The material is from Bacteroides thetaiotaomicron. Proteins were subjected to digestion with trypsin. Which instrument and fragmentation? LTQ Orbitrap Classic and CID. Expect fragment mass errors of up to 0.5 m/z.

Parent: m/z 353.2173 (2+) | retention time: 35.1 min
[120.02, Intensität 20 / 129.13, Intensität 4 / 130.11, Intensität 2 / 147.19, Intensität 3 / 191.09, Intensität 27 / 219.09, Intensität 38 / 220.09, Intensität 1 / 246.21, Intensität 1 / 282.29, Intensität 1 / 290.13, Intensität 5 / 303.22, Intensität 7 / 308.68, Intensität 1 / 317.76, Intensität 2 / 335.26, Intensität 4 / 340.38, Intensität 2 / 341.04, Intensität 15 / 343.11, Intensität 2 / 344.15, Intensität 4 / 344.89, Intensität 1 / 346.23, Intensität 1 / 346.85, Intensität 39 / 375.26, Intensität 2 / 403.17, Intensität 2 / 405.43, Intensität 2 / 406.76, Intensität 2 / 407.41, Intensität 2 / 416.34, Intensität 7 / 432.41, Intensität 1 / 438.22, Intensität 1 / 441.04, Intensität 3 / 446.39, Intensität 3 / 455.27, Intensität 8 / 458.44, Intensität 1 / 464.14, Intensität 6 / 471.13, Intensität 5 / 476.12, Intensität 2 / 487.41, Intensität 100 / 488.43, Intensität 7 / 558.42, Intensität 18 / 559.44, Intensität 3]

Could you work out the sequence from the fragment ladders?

The neutral mass of the precursor (m/z 353.2173, 2+) is 704.420 Da.

Beginning at water plus a proton (19.018), read the y ions from the C-terminus:
y1 147.19: +128.17 = K/Q
y2 246.21: +99.02 = V
y3 303.22: +57.01 = G
y4 416.34: +113.12 = L/I
y5 487.41: +71.07 = A
y6 558.42: +71.01 = A
Delta (MH+ - last y): 147.01 = F

b ions read from the N-terminal end; the starting point is a proton (1.007):
b2 219.09: +218.08 = tentatively A + F, or A + M(+15.99), or C + D, or M + S, order unknown
b3 290.13: +71.04 = A
b4 403.17: +113.04 = L/I
From the last b ion up to MH+ less water: 284.25 = tentatively F + H, or H + M(+15.99), or K/Q + R, order unknown

With a calculated mass of 704.422 Da, FAALGVK is the matched peptide. The ladders do not distinguish L from I or K from Q.

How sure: 0.99
Assignments: 129.13 (y1-18), 147.19 (y1), 191.09 (a2), 219.09 (b2), 246.21 (y2), 290.13 (b3), 303.22 (y3), 403.17 (b4), 416.34 (y4), 487.41 (y5), 488.43 (y5+i), 558.42 (y6)